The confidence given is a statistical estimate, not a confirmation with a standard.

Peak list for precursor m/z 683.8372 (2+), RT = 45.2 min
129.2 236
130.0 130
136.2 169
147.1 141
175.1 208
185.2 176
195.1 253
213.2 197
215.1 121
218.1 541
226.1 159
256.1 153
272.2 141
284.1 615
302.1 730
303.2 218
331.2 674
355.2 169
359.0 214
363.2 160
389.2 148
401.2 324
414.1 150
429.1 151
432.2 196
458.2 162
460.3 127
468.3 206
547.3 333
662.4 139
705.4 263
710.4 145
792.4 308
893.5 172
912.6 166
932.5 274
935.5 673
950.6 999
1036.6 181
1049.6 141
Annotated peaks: 129.2 [y1-H2O]; 136.2 [Y immonium]; 147.1 [y1]; 218.1 [b2]; 331.2 [b3]; 389.2 [y3]; 414.1 [b4-H2O]; 432.2 [b4]; 460.3 [y4]; 468.3 [y8++]; 547.3 [y5]; 710.4 [y6]; 935.5 [y8]; 1036.6 [y9]
Call: C(+57.02)GLTPQYSALEK
P(correct): 99%
Other candidates: n/a
Modified residues: carbamidomethylation on C1
Explained intensity: 37%
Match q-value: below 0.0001
Protein match: Glutathione peroxidase (MSMEI_5679, I7GFS6)
Species: Mycolicibacterium smegmatis
Residues whose order the peaks leave open: C1-G2, P5-Q6, L10-E11

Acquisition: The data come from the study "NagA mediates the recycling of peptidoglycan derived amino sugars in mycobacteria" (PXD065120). Sampled organism(s): Mycolicibacterium smegmatis. Conditions of this sample: material: whole cells; medium: Middlebrook 7H9; time: mid-exponential phase (OD600 0.8); genotype: wild type. Digest: trypsin. Which instrument? Orbitrap Fusion. Expect fragment mass errors of up to 0.5 m/z.